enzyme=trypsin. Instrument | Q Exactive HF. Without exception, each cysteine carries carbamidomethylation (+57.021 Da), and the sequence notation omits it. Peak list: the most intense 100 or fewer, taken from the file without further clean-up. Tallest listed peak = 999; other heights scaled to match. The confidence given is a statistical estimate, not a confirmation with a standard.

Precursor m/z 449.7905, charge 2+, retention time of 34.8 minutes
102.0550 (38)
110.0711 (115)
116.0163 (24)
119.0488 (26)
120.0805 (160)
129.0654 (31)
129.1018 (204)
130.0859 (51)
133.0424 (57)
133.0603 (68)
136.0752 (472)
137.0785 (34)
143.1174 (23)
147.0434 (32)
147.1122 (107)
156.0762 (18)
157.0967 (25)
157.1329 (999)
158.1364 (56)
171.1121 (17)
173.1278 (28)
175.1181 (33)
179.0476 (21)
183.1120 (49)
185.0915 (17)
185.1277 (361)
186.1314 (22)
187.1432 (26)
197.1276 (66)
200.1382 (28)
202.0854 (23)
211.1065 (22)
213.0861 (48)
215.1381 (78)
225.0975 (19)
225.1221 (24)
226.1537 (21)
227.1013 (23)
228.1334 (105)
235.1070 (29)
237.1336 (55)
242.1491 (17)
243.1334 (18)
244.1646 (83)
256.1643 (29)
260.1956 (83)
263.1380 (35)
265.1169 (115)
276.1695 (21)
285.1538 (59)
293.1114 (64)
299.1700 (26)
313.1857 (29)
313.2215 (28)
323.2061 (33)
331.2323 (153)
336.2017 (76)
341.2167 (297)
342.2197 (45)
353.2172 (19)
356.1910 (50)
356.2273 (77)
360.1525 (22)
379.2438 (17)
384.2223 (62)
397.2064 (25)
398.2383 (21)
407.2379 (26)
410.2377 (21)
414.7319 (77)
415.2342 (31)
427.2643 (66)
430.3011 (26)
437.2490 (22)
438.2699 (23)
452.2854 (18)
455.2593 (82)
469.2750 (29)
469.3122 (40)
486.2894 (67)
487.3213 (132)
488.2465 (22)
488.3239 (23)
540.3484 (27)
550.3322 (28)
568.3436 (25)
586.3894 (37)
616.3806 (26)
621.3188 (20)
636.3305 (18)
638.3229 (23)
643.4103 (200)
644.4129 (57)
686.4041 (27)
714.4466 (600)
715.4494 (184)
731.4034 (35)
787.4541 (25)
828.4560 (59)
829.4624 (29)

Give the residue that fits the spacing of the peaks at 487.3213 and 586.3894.
Between the peaks lies a gap of 99.0681, matching valine (V), for which the residue mass is 99.0684.

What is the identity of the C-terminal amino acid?
It is lysine (K).

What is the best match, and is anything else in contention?
AIAGVGVALK (0.99)

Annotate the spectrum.
147.11 → y(1)
260.20 → y(2)
331.23 → y(3)
430.30 → y(4)
487.32 → y(5)
244.16 → y(5)(2+)
586.39 → y(6)
643.41 → y(7)
714.45 → y(8)
185.13 → b(2)
256.16 → b(3)
313.19 → b(4)
469.28 → b(6)
568.34 → b(7)
129.10 → y(1)-H2O
130.09 → y(1)-NH3
313.22 → y(3)-H2O
550.33 → b(7)-H2O
157.13 → a(2)
540.35 → a(7)
129.07 → internal AG
143.12 → internal VA-CO
157.10 → internal GV
171.11 → internal VA
228.13 → internal AGV
242.15 → internal IAG
285.15 → internal AGVG
341.22 → internal IAGV
158.14 → a(2)+i
186.13 → b(2)+i
342.22 → internal IAGV+i
488.32 → y(5)+i
644.41 → y(7)+i
715.45 → y(8)+i

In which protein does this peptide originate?
Serine hydroxymethyltransferase (LOC116295461, A0A6P8HUZ8, Actinia tenebrosa), residues 321 to 330.

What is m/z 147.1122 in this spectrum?
The peak at m/z 147.1122 is assigned to y(1), which represents the last residue (K), charge 1+.

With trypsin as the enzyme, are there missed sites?
None.